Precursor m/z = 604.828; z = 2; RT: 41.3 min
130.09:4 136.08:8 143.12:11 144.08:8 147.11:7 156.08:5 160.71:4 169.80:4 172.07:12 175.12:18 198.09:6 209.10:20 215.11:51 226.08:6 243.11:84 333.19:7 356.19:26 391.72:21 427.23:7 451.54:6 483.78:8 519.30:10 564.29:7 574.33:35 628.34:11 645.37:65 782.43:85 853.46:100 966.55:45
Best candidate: [Carbamidomethyl]-NALAHALQSAR (0.85)
Mods: carbamidomethylation on the N-terminus; Elemental formula: C50H85N19O16; Calculated monoisotopic mass: 1207.6422 Da; Bonds covered: 8 of 10; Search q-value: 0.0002; Measured neutral mass: 1207.641 Da
Fragment assignments: a1 = 144.08 | b1 = 172.07 | y1 = 175.12 | int(AH) = 209.10 | a2 = 215.11 | b2-NH3 = 226.08 | b2 = 243.11 | y3 = 333.19 | b3 = 356.19 | y7^2+ = 391.72 | b4 = 427.23 | y9^2+ = 483.78 | y10^2+ = 519.30 | b5 = 564.29 | y5 = 574.33 | y6-NH3 = 628.34 | y6 = 645.37 | y7 = 782.43 | y8 = 853.46 | y9 = 966.55

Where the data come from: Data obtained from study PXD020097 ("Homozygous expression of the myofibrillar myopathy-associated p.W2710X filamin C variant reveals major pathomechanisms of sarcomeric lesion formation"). Origin (species): Mus musculus. The study examines homozygous knock-in mice carrying the myofibrillar myopathy-associated filamin C p.W2711X truncation to uncover mechanisms of sarcomeric lesion formation. Type I and type II fibers were laser-microdissected from soleus muscle of homozygous and wild-type mice and compared by label-free spectral-counting proteomics. Sample conditions: material: soleus muscle fiber sarcoplasm, laser-microdissected; extract: tryptic digest. The digest was prepared with trypsin. Instrument used: Q Exactive.